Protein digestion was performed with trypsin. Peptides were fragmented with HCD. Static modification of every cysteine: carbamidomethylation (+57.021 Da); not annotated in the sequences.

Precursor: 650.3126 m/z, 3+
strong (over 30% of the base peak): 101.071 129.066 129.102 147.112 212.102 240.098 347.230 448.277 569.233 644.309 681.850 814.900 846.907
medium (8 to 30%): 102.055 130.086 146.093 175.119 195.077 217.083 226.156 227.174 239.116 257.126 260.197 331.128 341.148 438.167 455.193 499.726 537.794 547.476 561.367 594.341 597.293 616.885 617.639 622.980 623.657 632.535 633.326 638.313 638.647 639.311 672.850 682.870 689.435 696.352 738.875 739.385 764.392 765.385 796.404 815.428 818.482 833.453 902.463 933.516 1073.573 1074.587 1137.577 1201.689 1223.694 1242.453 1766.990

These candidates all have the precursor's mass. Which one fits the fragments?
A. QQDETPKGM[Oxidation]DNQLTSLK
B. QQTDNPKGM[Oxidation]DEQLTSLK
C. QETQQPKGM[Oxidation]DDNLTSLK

Answer: B (QQTDNPKGM[Oxidation]DEQLTSLK).

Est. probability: 99%
Assigned peaks: parent-H2O 3+ = 644.31, y(12) 2+ = 681.85, b(2)-NH3 = 240.10, y(15) 2+ = 846.91, y(3) = 347.23, y(1) = 147.11, y(4) = 448.28, int(NP) = 212.10, y(1)-H2O = 129.10, b(5)-H2O = 569.23, a(1) = 101.07, y(2) = 260.20, y(13) 2+ = 738.88, y(5) = 561.37, int(PK) = 226.16, y(11) 2+ = 633.33, b(2)-H2O = 239.12, int(TD) = 217.08, b(2) = 257.13, y(1)-NH3 = 130.09, b(3)-NH3 = 341.15, b(4)-H2O = 455.19, int(TDN) = 331.13, b(9)-H2O 2+ = 499.73, imm. E = 102.06, y(12)-H2O 2+ = 672.85